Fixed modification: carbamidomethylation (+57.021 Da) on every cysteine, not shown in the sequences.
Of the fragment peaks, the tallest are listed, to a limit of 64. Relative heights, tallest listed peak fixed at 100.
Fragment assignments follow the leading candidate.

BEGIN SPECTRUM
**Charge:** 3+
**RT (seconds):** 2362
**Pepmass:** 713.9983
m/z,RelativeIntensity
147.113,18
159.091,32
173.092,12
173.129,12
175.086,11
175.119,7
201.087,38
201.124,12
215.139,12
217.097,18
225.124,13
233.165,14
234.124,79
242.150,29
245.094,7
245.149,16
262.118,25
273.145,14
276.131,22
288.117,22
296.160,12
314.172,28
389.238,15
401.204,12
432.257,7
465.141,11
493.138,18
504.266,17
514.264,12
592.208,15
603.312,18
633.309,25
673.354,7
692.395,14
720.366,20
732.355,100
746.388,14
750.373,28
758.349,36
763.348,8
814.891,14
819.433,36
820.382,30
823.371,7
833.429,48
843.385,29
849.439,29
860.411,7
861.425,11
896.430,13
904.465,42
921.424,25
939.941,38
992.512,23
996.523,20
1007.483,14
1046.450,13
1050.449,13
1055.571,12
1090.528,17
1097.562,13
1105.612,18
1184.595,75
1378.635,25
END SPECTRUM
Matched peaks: 147.113: y1; 389.238: y3; 504.266: y4; 633.309: y5; 746.388: y6; 833.429: y7; 904.465: y8; 1090.528: y9; 1378.635: y11; 758.349: y12++; 814.891: y13++; 896.430: y14++; 939.941: y15++; 262.118: b2; 1050.449: b8; 245.094: b2-NH3; 234.124: a2; 401.204: ASIE internal; 159.091: imm(W)
Sequence: NFSYLHCQWASIEDLEK
Conf.: almost certain, 99%
Modified residues: only the fixed ones; Monoisotopic mass: 2138.9731 Da; Explained intensity: 35%; Protein: Chromodomain-helicase-DNA-binding protein 7 (CHD7, Q9P2D1); Protein positions: 832-848; Protein's organism: Homo sapiens; Precursor neutral mass: 2138.973 Da

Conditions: Source organism: Homo sapiens. Sample conditions: run type: fraction series; strain: Hep3B; material: cells; health: hepatocellular carcinoma; method: Q Exactive, data-dependent LC-MS/MS; fraction: fraction 9. Fragmentation | HCD.